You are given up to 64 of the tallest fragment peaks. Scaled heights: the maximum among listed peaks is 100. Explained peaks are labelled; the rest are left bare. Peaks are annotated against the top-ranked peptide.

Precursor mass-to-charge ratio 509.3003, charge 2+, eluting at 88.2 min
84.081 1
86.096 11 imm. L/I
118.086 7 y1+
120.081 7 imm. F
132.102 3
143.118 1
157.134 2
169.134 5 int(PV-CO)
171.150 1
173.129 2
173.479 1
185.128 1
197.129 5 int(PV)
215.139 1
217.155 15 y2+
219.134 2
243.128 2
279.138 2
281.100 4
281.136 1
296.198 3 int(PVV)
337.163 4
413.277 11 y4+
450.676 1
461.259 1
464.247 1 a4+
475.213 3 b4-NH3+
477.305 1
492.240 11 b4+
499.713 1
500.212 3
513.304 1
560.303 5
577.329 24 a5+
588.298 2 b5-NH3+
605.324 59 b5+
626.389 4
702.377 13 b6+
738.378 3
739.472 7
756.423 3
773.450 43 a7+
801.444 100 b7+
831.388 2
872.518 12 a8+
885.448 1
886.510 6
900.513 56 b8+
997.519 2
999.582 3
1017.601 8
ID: RMFGIPVVV [firm, 99%]
Precursor error: +1.9 ppm
Explained intensity: 82%
Backbone bonds with an ion: 5 of 8
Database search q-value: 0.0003
From protein: C-1-tetrahydrofolate synthase, cytoplasmic (MTHFD1, P11586)
Taxon: Homo sapiens
Residues the ladder does not order: R1-G4

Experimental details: The sample was taken from Homo sapiens. Sample conditions: run type: fraction series; strain: SK-N-MC expressing HLA-A*02:01; material: cells; health: Ewing sarcoma; treatment: untreated; extract: HLA class I peptides (bb7.2 immunoprecipitation); fraction: 7. Prep note: protease digestion skipped. Run on Orbitrap Fusion.